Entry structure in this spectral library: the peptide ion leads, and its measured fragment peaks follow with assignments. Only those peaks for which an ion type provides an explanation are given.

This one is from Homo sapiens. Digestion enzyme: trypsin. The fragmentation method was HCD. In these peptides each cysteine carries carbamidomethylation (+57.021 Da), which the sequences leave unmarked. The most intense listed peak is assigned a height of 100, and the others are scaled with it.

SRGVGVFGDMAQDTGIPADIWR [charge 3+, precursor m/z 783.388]
> 175.119:14 [y1]
> 183.149:10 [internal IP-CO]
> 200.102:7 [internal AQ]
> 211.144:7 [internal IP]
> 284.126:6 [internal PAD]
> 320.125:7 [internal FGD]
> 361.197:5 [y2]
> 379.205:6 [y6++]
> 474.283:18 [y3]
> 556.322:14 [b6]
> 589.312:7 [y4]
> 660.347:9 [y5]
> 703.394:8 [b7]
> 740.371:5 [y6-NH3]
> 757.399:100 [y6]
> 870.478:6 [y7]
> 875.437:32 [b9]
> 927.505:23 [y8]
> 1006.482:11 [b10]
> 1028.549:13 [y9]
> 1077.512:14 [b11]
> 1143.577:14 [y10]
> 1205.588:7 [b12]
> 1271.619:5 [y11]
> 1478.689:6 [b15]
ID confidence: near certain, 99%

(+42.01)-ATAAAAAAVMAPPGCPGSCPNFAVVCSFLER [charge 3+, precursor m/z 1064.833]
> 242.149:5 [internal AAV]
> 268.129:7 [b3-H2O]
> 286.140:19 [b3]
> 315.110:6 [internal PGC]
> 357.177:39 [b4]
> 412.165:23 [internal PPGC]
> 428.214:56 [b5]
> 499.251:75 [b6]
> 570.289:93 [b7]
> 641.326:100 [b8]
> 651.348:8 [y5]
> 740.394:61 [b9]
> 811.375:18 [y6]
> 871.436:12 [b10]
> 910.443:25 [y7]
> 920.431:11 [y16++]
> 1009.514:16 [y8]
> 1077.481:6 [y19++]
> 1080.552:18 [y9]
> 1126.015:67 [y20++]
> 1227.621:8 [y10]
> 1438.713:30 [y12]
> 1598.741:5 [y13]
> 1839.869:17 [y16]
ID confidence: near certain, 99%